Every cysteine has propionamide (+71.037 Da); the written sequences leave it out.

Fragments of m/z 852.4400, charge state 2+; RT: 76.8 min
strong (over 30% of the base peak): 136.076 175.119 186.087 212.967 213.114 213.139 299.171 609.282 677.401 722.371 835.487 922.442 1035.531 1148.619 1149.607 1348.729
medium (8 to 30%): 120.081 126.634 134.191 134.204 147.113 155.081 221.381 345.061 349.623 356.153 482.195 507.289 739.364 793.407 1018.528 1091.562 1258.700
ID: GPGGSSLLIEALSNSSSK
P(correct): 0.99
Mods: none
Intensity explained: 39%
Cleavages seen: 9 of 17
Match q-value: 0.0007
Source protein: Translational activator of cytochrome c oxidase 1 (TACO1, E1BJK7)
Residues: 142-159
Residues the ladder does not order: G1-P2, G3-S5, S6-L7, S13-S17
Ions assigned: 147.11 y1 +K; 609.28 y6; 722.37 y7 +L; 793.41 y8 +A; 922.44 y9 +E; 1035.53 y10 +I; 1148.62 y11 +L; 1348.73 y13 +SL; 155.08 b2 +GP; 356.15 b5 +GGS

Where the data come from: Taxonomy: Bos taurus. Sample details: strain: German Holstein; material: kidney cortex and medulla; medium: total mixed ration, 15% crude protein. Proteolysis was carried out with trypsin. Data acquired on Q Exactive HF.